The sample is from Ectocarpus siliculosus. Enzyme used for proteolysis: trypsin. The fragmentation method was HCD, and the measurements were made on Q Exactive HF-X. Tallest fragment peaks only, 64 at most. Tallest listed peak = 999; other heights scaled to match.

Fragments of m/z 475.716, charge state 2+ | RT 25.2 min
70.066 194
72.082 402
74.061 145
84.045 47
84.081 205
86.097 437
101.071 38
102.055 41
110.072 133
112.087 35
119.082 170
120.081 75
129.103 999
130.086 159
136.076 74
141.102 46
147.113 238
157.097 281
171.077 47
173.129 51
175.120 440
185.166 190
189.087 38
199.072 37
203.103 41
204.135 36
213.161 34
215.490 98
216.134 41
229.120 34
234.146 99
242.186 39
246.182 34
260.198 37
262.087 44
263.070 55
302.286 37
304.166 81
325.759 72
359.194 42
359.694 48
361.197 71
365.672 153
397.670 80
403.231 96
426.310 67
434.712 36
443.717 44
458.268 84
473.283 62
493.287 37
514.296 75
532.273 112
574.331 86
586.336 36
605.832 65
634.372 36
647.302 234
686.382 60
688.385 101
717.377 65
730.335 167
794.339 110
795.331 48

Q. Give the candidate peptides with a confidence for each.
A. GVM[+15.9949]DEVER
Confidence: firm

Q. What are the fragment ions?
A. V immonium (72.082); E-H2O immonium (84.045); E immonium (102.055); R-NH3 immonium (112.087); a_2 (129.103); b_2 (157.097); y_1 (175.120); y_2 (304.166); y_6-CH4SO 2+ (365.672); y_6 2+ (397.670); y_3 (403.231); p-CH4SO 2+ (443.717); y_4 (532.273); y_5 (647.302); y_6-CH4SO (730.335); y_6 (794.339)

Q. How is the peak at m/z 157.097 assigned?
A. Assignment for m/z 157.097: b_2, i.e. the first 2 residues (GV), charge 1+.